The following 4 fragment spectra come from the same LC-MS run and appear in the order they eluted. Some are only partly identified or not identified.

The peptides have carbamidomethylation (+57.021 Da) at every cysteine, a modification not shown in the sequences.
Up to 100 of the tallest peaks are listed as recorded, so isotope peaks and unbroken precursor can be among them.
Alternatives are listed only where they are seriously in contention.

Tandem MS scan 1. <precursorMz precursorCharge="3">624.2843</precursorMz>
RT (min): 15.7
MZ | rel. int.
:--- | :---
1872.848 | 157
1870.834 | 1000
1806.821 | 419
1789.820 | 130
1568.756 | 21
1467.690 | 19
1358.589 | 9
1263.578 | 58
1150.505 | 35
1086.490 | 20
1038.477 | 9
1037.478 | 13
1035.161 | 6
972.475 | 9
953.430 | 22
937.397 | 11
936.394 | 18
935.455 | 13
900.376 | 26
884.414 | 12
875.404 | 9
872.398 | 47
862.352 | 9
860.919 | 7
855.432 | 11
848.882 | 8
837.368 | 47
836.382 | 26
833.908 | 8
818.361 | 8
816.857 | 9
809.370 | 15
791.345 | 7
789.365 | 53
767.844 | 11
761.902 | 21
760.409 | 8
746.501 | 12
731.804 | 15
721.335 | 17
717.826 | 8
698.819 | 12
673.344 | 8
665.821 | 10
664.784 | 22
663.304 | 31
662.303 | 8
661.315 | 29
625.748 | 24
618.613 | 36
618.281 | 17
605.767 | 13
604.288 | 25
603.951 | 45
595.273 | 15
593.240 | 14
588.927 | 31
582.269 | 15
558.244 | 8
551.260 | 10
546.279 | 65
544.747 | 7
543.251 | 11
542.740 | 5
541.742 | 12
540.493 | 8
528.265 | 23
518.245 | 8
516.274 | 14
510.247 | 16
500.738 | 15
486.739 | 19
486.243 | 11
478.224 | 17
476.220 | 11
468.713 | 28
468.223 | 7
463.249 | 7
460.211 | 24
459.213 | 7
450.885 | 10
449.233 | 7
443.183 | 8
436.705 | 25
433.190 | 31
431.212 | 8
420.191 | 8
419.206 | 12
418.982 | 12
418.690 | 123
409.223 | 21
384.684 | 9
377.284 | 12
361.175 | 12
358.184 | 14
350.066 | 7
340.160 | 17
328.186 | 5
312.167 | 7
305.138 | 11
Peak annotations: y3 = 409.223, y4 = 546.279, y5 = 661.315, y6 = 789.365, y7 = 936.394, y7++ = 468.713, y8++ = 518.245, y9 = 1150.505, y10 = 1263.578, b3 = 340.160, b6 = 721.335, b6++ = 361.175, b7 = 836.382, b7++ = 418.690, b8 = 935.455, b8++ = 468.223, b9++ = 541.742, b10++ = 605.767, b12++ = 731.804, y4-H2O = 528.265, y7-CH4SO = 872.398, y7-CH4SO++ = 436.705, y9-CH4SO = 1086.490, y12-CH4SO = 1467.690, b4-H2O = 459.213, b7-H2O = 818.361, a3 = 312.167, precursor-H2O+++ = 618.281, precursor-NH3+++ = 618.613, precursor = 1870.834, y7 isotope = 937.397
Peptide call: QQT[-18.0106]HMLDVM[+15.9949]QDHFSR
Match probability: 80%
Lower-ranked matches: something unlisted, probability 20%
Observed mass: 1869.831 Da

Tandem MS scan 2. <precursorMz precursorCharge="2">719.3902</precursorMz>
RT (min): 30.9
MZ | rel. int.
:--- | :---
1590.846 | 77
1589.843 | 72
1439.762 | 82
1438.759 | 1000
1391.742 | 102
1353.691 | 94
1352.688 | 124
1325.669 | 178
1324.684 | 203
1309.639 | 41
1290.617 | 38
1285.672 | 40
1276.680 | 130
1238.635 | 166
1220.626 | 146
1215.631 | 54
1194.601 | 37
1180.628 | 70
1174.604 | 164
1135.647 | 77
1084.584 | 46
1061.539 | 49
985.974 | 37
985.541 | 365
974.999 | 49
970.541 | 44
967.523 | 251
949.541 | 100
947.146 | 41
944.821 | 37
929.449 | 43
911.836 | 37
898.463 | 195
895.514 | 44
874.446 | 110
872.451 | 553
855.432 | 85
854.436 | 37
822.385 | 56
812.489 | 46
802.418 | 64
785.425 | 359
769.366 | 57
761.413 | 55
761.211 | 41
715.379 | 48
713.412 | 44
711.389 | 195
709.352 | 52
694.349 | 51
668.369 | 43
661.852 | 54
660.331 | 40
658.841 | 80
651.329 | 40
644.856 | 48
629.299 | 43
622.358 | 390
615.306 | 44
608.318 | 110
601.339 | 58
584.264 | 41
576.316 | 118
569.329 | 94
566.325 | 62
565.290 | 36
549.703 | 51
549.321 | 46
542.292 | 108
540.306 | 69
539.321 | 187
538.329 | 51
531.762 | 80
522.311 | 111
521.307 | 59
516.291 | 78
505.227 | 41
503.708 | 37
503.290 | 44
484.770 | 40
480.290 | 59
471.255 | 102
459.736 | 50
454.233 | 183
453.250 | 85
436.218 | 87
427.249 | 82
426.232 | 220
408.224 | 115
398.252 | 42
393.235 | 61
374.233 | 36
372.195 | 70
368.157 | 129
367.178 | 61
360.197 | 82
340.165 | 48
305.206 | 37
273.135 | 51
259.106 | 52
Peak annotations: y3 = 374.233, y4 = 521.307, y5 = 622.358, y6 = 785.425, y7 = 872.451, y8 = 985.541, y9 = 1084.584, y12 = 1324.684, b5 = 453.250, b6 = 566.325, y7-H2O = 854.436, y7-NH3 = 855.432, y8-H2O = 967.523, y10-H2O = 1180.628, y11-NH3 = 1238.635, b5-NH3 = 436.218, b11-H2O = 1174.604
Peptide call: LS[-18.0106]GNVLSYTFQVK
Match probability: 75%
Lower-ranked matches: something unlisted, probability 25%
Observed mass: 1436.766 Da

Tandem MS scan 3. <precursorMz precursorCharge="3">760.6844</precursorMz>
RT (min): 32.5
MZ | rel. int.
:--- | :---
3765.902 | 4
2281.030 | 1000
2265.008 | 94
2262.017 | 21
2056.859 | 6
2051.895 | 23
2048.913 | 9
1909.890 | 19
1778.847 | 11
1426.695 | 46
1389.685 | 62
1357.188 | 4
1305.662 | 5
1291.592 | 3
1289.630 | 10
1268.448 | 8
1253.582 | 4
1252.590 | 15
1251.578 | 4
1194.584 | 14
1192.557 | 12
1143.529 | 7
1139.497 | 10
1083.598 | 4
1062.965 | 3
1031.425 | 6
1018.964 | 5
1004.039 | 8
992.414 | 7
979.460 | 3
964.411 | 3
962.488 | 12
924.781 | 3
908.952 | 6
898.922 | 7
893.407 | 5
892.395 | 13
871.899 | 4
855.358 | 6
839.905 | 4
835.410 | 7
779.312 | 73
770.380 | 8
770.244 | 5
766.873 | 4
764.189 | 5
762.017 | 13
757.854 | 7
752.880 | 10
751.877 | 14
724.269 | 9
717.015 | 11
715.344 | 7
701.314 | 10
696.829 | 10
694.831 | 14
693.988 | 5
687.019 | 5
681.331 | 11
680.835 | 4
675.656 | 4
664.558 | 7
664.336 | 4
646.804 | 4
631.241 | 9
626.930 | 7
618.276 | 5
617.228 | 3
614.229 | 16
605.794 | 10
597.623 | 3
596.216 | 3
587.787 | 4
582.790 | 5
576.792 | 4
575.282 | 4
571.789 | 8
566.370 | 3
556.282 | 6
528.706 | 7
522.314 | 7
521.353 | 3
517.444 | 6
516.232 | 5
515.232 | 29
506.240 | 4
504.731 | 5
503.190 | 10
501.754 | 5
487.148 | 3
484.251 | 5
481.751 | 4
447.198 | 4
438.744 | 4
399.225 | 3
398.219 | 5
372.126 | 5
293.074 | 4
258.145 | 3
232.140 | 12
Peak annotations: y2 = 232.140, y7 = 779.312, y8 = 892.395, y9++ = 515.232, y13++ = 770.380, y16 = 1909.890, b11++ = 694.831, b17 = 2048.913, y15-NH3 = 1778.847, b5-NH3 = 596.216, b6-NH3 = 724.269
Peptide call: CLN[-17.0265]NQQLHFLHIGSCQDGR
Match probability: 10%
Lower-ranked matches: CLNN[-17.0265]QQLHFLHIGSCQDGR, probability 10%; CLNNQQ[-17.0265]LHFLHIGSCQDGR, probability 10%; CLNNQ[-17.0265]QLHFLHIGSCQDGR, probability 10%; something unlisted, probability 60%
Too few site-determining ions to place the modification firmly.
Observed mass: 2279.031 Da

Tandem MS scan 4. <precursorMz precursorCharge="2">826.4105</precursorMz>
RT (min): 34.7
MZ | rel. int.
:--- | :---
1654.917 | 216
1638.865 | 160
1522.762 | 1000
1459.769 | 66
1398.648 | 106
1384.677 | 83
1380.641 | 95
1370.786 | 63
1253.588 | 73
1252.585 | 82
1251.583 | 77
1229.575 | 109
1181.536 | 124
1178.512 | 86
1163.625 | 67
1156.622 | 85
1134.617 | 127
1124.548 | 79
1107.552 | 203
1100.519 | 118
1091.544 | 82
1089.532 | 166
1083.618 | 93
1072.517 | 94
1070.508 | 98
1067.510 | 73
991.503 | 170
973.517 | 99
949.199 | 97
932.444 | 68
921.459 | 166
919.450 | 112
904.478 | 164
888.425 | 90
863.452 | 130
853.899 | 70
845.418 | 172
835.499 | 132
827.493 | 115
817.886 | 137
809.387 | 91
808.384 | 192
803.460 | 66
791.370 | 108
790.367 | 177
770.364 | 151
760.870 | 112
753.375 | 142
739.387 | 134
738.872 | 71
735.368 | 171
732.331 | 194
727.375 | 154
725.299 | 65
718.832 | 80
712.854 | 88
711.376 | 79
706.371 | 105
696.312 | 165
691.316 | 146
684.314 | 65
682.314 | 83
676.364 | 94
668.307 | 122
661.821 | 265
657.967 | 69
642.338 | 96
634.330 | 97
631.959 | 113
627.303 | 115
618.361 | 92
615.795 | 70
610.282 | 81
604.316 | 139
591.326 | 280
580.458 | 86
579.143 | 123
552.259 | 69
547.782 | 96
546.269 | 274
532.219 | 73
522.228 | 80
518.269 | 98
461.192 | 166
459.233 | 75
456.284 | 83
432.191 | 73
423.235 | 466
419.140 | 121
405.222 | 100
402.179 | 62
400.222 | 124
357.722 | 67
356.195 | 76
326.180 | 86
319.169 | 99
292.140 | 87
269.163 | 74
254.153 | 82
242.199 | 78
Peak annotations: y2 = 269.163, y3 = 326.180, y4 = 423.235, y6 = 591.326, y8 = 808.384, y9 = 921.459, y10 = 1107.552, y12 = 1398.648, y13++ = 735.368, b3 = 254.153, b11 = 1229.575, b14++ = 760.870, y12-NH3++ = 691.316, precursor-NH3++ = 817.886, y8 isotope = 809.387
Peptide call: S[-18.0106]IAQYWLGCPAPGHL
Match probability: 25%
Lower-ranked matches: something unlisted, probability 75%
Observed mass: 1650.806 Da

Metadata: Sample from Homo sapiens. For digestion, trypsin was used. Measured on maXis.